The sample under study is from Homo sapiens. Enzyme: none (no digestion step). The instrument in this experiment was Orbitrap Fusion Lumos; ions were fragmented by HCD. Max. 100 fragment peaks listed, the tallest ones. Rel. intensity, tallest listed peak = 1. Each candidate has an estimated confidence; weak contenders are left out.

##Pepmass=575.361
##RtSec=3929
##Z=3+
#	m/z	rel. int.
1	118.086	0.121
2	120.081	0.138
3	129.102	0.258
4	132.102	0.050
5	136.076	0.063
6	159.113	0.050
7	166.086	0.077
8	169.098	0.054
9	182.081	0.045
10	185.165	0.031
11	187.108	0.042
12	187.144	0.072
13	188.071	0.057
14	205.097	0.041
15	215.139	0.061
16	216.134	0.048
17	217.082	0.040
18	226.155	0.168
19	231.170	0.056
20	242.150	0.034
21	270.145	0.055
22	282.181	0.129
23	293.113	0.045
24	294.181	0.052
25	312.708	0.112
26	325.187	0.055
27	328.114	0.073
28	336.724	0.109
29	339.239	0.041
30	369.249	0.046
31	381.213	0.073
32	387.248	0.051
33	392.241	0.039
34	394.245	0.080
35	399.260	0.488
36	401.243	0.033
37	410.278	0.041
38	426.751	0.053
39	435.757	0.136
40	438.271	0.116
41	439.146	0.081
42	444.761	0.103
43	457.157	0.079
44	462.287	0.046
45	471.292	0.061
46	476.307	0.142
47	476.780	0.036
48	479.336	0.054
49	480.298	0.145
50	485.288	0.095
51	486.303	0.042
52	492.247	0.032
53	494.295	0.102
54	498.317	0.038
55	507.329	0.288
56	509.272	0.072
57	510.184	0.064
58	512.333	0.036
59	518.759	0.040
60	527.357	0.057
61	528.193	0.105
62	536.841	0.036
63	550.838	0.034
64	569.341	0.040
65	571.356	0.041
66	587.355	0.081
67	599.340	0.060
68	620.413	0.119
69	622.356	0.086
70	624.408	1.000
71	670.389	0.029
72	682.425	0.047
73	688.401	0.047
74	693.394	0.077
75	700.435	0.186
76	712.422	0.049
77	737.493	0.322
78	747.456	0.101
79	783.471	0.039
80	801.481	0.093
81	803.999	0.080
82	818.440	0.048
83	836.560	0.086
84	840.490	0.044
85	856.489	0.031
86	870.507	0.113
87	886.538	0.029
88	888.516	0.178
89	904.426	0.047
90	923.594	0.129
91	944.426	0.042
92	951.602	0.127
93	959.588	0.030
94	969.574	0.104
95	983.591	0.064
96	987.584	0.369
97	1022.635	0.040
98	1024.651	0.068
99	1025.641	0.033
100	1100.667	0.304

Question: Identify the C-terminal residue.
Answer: Valine, written V.

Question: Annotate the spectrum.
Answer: 624.408 (y6), 399.260 (y4), 987.584 (b10), 737.493 (y7), 1100.667 (b11), 507.329 (int. PKPAL), 700.435 (b7), 888.516 (b9), 226.155 (int. PK), 435.757 (b9-H2O++), 923.594 (y9), 282.181 (int. PAL), 118.086 (y1), 870.507 (b9-H2O), 312.708 (y6++), 969.574 (b10-H2O), 444.761 (b9++), 494.295 (b10++), 747.456 (b15++), 485.288 (b10-H2O++), 801.481 (b8), 836.560 (y8), 587.355 (b6), 394.245 (int. PKPA), 803.999 (b16++), 187.144 (int. TI-CO), 215.139 (int. TI), 527.357 (y5), 231.170 (y2), 169.098 (b2-NH3), 294.181 (b6++), 159.113 (int. SV-CO), 682.425 (b7-H2O), 369.249 (y7++), 486.303 (b5), 187.108 (int. SV), 410.278 (int. KPAL), 339.239 (int. LPK), 569.341 (b6-H2O), 392.241 (b8-H2O++), 783.471 (b8-H2O), 550.838 (b11++), 401.243 (b8++), 959.588 (a10)

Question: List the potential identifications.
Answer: KGKATTITSVLPKPALV
Estimated probability: 0.99